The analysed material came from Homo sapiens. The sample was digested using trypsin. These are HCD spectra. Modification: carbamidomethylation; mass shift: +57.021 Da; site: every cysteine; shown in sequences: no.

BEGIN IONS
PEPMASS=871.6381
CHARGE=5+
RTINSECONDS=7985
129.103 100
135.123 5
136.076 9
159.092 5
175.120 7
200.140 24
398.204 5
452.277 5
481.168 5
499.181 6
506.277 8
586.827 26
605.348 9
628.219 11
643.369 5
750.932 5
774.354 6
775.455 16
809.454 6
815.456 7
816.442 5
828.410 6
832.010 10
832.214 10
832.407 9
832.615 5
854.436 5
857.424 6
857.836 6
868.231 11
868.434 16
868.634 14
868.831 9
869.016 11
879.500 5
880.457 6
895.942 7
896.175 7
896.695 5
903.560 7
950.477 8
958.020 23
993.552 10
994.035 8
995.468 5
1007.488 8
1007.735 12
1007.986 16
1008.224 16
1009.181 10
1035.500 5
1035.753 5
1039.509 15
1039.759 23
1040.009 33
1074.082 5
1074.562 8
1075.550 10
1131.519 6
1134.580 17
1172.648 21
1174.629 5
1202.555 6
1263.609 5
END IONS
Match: AKKDDTDDEIAKYDGKWEVEEMKESKLPGDKGLVLMSR (prob. 0.90)
Elemental formula: C188H305N49O65S2
Calculated monoisotopic mass: 4353.1509 Da
Backbone bonds with an ion: 14 of 37
Protein's organism: Homo sapiens
Observed mass: 4353.154 Da
Order taken from the database: A1-K2, K3-I10, K12-K16, W17-M22, S25-K26, P28-D30, G32-L33, L35-S37
Annotated peaks:
- y1+, 175.120
- y4+, 506.277
- y5+, 605.348
- y7+, 775.455
- y8++, 452.277
- y11+, 1172.648
- y11++, 586.827
- y12++, 643.369
- y14++, 750.932
- y15++, 815.456
- y16++, 879.500
- y22+++, 854.436
- b2+, 200.140
- b10+, 1131.519
- b11+, 1202.555
- prec-NH3^5, 868.231
- int PGDK, 398.204
- imm. Y, 136.076
- imm. W, 159.092
- prec-NH3^5 iso1, 868.434
- prec-NH3^5 iso2, 868.634
- prec-NH3^5 iso3, 868.831